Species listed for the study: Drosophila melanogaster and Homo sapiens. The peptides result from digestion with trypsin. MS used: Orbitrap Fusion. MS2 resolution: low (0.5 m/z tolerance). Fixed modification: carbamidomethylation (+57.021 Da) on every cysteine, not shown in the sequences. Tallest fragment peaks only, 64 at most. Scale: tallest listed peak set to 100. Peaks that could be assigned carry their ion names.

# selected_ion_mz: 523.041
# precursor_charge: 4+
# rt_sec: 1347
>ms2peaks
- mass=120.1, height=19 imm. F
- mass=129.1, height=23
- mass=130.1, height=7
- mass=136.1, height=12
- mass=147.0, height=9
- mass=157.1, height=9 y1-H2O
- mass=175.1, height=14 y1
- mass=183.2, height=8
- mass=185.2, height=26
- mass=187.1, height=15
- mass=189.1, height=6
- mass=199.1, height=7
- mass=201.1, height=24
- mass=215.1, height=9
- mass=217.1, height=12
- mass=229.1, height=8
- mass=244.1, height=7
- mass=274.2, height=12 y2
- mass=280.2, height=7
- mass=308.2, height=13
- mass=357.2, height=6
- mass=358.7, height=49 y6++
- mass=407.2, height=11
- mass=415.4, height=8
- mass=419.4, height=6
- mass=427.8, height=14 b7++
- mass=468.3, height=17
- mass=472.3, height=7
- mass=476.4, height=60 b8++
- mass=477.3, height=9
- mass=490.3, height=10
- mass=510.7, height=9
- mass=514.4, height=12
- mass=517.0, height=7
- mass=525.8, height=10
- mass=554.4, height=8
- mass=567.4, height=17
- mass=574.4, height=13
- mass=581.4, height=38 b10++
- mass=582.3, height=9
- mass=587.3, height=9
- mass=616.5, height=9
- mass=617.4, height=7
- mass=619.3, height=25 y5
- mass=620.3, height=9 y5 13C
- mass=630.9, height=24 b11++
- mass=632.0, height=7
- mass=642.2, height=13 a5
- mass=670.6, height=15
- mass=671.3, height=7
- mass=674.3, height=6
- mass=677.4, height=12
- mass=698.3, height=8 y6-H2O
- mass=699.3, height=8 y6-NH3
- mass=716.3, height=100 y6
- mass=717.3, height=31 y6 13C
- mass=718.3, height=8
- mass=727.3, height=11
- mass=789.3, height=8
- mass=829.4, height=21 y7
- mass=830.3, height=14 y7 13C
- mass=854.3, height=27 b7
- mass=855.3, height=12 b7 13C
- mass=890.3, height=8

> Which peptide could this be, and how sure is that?
KFQHEALPPIVLPSEEVR 99%

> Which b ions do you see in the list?
b7, b8, b10 and b11.

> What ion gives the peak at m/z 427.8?
m/z 427.8 is b7++: the first 7 residues (KFQHEAL), charge 2+.

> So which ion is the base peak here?
The identity of the m/z 716.3 peak is y6: the last 6 residues (PSEEVR), charge 1+.

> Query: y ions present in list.
y1, y2, y5, y6 and y7.